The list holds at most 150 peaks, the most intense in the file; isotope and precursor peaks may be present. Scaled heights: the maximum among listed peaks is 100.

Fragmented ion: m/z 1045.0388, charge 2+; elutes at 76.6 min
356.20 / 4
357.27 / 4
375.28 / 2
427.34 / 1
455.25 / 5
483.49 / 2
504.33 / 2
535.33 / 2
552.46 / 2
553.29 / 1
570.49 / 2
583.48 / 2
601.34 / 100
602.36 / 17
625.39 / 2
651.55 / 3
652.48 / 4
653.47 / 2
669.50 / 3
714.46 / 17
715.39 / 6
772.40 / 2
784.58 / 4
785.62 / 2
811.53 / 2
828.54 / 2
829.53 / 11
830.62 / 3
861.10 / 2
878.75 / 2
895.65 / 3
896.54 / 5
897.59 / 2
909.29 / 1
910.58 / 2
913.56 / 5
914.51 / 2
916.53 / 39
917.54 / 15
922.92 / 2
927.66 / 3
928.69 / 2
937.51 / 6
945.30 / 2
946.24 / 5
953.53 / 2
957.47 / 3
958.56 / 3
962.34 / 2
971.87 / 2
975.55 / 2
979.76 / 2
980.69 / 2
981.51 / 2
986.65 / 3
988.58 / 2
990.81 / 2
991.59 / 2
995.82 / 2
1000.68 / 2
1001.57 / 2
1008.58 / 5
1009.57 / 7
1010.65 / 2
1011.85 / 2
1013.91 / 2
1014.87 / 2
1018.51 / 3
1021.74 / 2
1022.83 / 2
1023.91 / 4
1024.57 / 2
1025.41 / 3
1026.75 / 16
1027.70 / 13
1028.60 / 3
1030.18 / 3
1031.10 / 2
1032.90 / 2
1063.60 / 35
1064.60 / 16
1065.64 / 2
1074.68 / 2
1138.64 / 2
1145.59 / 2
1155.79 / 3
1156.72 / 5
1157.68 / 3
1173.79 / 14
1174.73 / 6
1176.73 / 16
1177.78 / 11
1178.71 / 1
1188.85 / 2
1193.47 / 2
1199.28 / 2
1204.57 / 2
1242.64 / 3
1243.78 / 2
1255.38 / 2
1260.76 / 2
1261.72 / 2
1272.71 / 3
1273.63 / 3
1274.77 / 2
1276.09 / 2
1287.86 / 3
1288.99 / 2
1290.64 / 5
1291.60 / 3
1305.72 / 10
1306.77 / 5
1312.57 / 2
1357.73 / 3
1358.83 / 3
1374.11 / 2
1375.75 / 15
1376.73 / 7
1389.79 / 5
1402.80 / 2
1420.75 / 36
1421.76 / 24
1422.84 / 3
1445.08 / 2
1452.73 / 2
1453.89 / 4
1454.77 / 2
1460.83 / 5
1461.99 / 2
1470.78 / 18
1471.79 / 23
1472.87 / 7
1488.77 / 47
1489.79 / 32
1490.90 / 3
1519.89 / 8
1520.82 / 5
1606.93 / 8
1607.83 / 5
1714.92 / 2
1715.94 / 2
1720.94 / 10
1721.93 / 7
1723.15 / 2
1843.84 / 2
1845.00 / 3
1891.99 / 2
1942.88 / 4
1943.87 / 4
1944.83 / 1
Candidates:
  VVGLNSVDELFSDIPEEVK | near certain
Elemental formula: C93H149N21O33; Monoisotopic mass: 2088.0627 Da; Error: +0.2 ppm; Share of listed intensity explained: 74%; Bond coverage: 11 of 18; Protein: Multifunctional fusion protein (gcvTPA, Q186L1); Position in protein: 394-412; Measured neutral mass: 2088.063 Da; Order not fixed by the main ion series: V1-L4, P15-K19
Ions assigned:
570.49  b6
583.48  y5-H2O
601.34  y5
602.36  y5 M+1
651.55  b7-H2O
652.48  b7-NH3
653.47  b7-NH3 M+1
669.50  b7
714.46  y6
715.39  y6 M+1
784.58  b8
785.62  b8 M+1
811.53  y7-H2O
829.53  y7
830.62  y7 M+1
896.54  b9-NH3
897.59  b9-NH3 M+1
913.56  b9
914.51  b9 M+1
916.53  y8
1008.58  b10-H2O
1009.57  b10-NH3
1010.65  b10-NH3 M+1
1026.75  b10
1027.70  b10 M+1
1063.60  y9
1064.60  y9 M+1
1156.72  b11-NH3
1157.68  b11-NH3 M+1
1173.79  b11
1174.73  b11 M+1
1176.73  y10
1177.78  y10 M+1
1242.64  b12-H2O
1260.76  b12
1261.72  b12 M+1
1305.72  y11
1306.77  y11 M+1
1357.73  b13-H2O
1375.75  b13
1376.73  b13 M+1
1402.80  y12-H2O
1420.75  y12
1421.76  y12 M+1
1460.83  a14
1470.78  b14-H2O
1471.79  b14-NH3
1472.87  b14-NH3 M+1
1488.77  b14
1489.79  b14 M+1
1519.89  y13
1520.82  y13 M+1
1606.93  y14
1607.83  y14 M+1
1720.94  y15
1721.93  y15 M+1

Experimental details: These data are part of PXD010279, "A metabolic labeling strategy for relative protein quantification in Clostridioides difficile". The sample was obtained from Clostridioides difficile 630. Experimental condition: strain: 630Δerm; material: cells; extract: cytosolic protein fraction; medium: brain heart infusion (BHI) complex medium; time: early stationary phase; internal standard: 15N-labelled cells grown on 15N-CDCM. Cleavage enzyme: trypsin. How were the spectra acquired? On LTQ Orbitrap Velos, using CID. Fragment tolerance: 0.5 m/z.